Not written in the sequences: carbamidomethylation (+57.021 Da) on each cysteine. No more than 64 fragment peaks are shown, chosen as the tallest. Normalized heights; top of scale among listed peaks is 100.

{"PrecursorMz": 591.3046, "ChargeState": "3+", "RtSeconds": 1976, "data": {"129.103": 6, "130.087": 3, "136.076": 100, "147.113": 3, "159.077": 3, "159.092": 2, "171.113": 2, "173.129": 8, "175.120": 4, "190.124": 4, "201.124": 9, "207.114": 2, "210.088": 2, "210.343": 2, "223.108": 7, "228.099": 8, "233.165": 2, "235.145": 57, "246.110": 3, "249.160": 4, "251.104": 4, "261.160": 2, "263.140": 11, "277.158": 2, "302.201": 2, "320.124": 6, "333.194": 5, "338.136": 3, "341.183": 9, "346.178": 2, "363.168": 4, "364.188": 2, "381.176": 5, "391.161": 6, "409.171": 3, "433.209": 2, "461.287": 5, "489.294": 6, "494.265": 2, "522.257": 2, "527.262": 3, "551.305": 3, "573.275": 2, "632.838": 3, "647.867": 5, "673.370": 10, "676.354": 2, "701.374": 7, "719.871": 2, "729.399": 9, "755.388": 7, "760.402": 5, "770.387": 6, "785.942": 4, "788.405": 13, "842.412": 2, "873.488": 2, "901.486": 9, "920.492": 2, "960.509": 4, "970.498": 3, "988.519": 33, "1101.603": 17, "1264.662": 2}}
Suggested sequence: YVASSYLSLS(fo)PDKWK [very likely]
Chemical formula: C83H122N18O25
Calculated mass: 1770.8829 Da
Precursor mass error: +5.1 ppm
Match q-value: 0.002
Precursor neutral mass: 1770.892 Da
Order not fixed by the main ion series: Y1-V2, P11-D12
Fragment annotation: [(136.076, "immonium Y"), (235.145, "a2"), (988.519, "y8"), (1101.603, "y9"), (788.405, "y6"), (263.140, "b2"), (673.370, "y5"), (901.486, "y7"), (341.183, "int(PDK)"), (201.124, "int(LS)"), (173.129, "int(LS-28)"), (228.099, "int(ASS-18)"), (223.108, "int(SY-28)"), (755.388, "y13^2"), (129.103, "y1-18"), (770.387, "y6-18"), (320.124, "int(SSY-18)"), (461.287, "y3"), (333.194, "y2"), (249.160, "int(YL-28)"), (251.104, "int(SY)"), (147.113, "y1"), (551.305, "y9^2"), (527.262, "int(PDKW)"), (632.838, "y10^2"), (159.077, "int(AS)"), (246.110, "int(ASS)"), (970.498, "y8-18"), (130.087, "y1-17"), (338.136, "int(SSY)"), (1264.662, "y10"), (171.113, "int(VA)"), (159.092, "immonium W"), (676.354, "y11^2"), (277.158, "int(YL)"), (719.871, "y12^2"), (346.178, "int(SYL-18)"), (364.188, "int(SYL)")]

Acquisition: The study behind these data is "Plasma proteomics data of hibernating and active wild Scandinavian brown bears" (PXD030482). The sample material stems from Ursus arctos arctos. The sample: material: blood plasma (EDTA); extract: 50K MWCO filter permeate. The proteins had been digested by trypsin. These are HCD spectra acquired on Q Exactive HF.